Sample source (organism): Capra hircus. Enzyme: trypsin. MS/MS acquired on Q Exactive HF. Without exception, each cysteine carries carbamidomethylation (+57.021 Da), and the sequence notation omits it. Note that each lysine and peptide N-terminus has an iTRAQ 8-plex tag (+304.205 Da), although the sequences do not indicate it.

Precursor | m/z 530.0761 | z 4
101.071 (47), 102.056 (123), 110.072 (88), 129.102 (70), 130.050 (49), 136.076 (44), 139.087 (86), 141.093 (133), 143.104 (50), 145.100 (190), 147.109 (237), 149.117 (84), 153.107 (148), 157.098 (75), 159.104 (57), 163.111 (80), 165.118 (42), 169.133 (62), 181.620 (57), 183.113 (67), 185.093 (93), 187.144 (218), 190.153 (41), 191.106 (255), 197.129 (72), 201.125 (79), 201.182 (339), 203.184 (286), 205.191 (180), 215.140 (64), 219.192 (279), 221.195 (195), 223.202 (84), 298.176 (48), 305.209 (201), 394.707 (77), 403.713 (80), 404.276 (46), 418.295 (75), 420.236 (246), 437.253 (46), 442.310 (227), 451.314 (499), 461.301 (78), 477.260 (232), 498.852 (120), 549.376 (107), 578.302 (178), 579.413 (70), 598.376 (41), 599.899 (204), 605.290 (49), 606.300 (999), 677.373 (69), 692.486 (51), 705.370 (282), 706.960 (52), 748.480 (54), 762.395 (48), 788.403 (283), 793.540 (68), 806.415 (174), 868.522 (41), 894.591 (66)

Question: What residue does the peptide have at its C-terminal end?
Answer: That is lysine (K).

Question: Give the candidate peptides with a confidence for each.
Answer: DGEVTLTTLKK (secure, 99%)

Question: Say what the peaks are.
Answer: 102.056: Imm-E | 187.144: int. TL-CO | 197.129: int. TL-H2O | 215.140: int. TL | 305.209: intact tag | 420.236: b1 | 442.310: y2++ | 451.314: y1 | 477.260: b2 | 498.852: y3++ | 549.376: y4++ | 578.302: a3 | 599.899: y5++ | 606.300: b3 | 677.373: a4 | 705.370: b4 | 706.960: y7++ | 748.480: int. TTLK | 788.403: b5-H2O | 806.415: b5

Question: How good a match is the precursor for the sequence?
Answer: That is an error of -5.6 ppm, since the calculated m/z is 530.0791.

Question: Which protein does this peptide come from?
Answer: A-kinase anchor protein 2 C-terminal domain-containing protein (A0A8C2P2F3), residues 464 to 474 (shared; other genes: 10).

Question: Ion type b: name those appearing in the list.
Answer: b1, b2, b3, b4 and b5.

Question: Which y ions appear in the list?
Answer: y1, y2, y3, y4, y5 and y7.